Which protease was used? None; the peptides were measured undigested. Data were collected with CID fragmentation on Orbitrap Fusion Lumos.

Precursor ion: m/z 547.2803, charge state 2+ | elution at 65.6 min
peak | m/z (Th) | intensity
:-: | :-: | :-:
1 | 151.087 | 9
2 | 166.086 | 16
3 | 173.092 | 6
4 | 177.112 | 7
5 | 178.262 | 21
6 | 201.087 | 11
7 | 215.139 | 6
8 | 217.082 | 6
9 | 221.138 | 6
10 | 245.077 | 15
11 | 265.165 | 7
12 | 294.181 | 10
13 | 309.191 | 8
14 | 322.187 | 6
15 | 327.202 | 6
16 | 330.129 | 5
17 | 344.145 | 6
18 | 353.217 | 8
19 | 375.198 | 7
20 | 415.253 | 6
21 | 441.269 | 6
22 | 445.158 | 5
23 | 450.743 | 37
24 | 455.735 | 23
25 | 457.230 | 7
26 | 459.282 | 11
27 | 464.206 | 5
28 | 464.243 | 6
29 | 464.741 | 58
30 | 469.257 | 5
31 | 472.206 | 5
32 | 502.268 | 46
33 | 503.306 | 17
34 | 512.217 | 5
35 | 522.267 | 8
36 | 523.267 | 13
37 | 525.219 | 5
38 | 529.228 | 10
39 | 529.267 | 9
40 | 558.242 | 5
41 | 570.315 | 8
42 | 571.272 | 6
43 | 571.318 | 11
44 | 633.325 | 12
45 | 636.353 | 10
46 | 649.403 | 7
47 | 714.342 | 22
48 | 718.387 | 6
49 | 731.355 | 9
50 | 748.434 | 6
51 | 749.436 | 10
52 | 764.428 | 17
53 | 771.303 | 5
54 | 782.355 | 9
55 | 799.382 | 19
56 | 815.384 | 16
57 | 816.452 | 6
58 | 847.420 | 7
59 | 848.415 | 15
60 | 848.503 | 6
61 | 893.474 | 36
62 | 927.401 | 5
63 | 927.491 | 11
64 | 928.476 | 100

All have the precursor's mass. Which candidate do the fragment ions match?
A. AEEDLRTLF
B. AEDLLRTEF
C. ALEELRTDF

Result: A, AEEDLRTLF. The b and y ions that match come to 12 for A, 5 for B and 3 for C.

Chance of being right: 99%
Explained peaks:
* 166.086 = y1
* 173.092 = a2
* 201.087 = b2
* 330.129 = b3
* 445.158 = b4
* 455.735 = b8-H2O++
* 464.741 = b8++
* 558.242 = b5
* 649.403 = y5
* 714.342 = b6
* 764.428 = y6
* 815.384 = b7
* 893.474 = y7
* 928.476 = b8